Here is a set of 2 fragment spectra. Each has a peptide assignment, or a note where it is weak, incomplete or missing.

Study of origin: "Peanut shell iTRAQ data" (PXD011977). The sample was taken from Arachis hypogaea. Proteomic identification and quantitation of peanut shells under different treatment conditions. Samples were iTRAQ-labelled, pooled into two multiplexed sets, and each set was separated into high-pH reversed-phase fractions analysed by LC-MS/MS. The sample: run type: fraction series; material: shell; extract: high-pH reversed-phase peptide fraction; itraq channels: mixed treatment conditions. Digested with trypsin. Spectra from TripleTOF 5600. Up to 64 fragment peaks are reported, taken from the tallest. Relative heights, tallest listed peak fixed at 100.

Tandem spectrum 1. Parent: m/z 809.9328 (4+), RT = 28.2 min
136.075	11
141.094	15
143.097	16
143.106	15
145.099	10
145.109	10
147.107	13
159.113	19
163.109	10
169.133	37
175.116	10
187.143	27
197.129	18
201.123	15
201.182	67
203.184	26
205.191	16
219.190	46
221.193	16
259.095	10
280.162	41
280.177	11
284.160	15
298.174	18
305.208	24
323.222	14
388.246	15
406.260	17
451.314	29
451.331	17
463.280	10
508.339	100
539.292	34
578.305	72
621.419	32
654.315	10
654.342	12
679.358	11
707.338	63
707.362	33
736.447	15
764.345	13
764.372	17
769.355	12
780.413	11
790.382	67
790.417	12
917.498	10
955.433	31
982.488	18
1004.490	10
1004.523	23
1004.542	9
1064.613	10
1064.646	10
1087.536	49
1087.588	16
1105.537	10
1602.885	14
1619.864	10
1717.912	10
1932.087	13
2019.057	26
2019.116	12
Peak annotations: y1 +K(itraq8) at 451.314, y2 +G at 508.339, y3 +L at 621.419, y4 +D at 736.447, y8 at 1064.613, y13 at 1602.885, y14 +D at 1717.912, y17 +SVD at 2019.057, b1 +(itraq8)-T at 406.260, b2 +G at 463.280, b3 +D at 578.305, b4 +E at 707.362, b7 +TPV at 1004.523, b5-H2O at 790.382, b8-H2O at 1087.536, int. TPV-H2O at 280.162, int. TPV at 298.174
Possible sequences:
* (itraq8)-TGDETPVTISVDDGIRPN(deam)ASVADLGK(itraq8) - 0.65
* (itraq8)-TGDETPVTISVDDGIRPNASVADLGK(itraq8) isolated at M+1 - 0.25
Observed mass: 3235.702 Da

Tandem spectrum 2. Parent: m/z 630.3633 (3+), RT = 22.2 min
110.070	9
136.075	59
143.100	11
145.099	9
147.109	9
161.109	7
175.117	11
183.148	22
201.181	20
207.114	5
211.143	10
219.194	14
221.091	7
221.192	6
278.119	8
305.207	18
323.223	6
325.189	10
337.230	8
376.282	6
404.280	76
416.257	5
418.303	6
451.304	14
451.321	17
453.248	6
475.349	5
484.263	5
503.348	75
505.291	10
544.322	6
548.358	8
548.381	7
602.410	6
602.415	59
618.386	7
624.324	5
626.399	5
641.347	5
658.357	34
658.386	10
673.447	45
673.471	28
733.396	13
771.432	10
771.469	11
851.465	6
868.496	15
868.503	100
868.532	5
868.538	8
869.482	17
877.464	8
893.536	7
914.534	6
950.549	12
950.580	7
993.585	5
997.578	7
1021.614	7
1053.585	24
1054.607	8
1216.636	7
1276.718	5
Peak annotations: y1 +R at 175.117, y3 +QL at 416.257, y4 +Q at 544.322, y5 +N at 658.357, y6 +I at 771.432, y7 +P at 868.503, y10 +GGA at 1053.585, y11 +Y at 1216.636, b1 +(itraq8)-V at 404.280, b2 +V at 503.348, b3 +V at 602.415, b4 +A at 673.447, b6 +YG at 893.536, b7 +G at 950.549, b8 +A at 1021.614, y5-NH3 at 641.347, y7-NH3 at 851.465, a1 at 376.282, a2 at 475.349, int. PI-CO at 183.148, int. PI at 211.143, int. YG at 221.091, imm. Y at 136.075
Possible sequences:
* (itraq8)-VVVAYGGAPINQQLR - 0.75
Observed mass: 1888.068 Da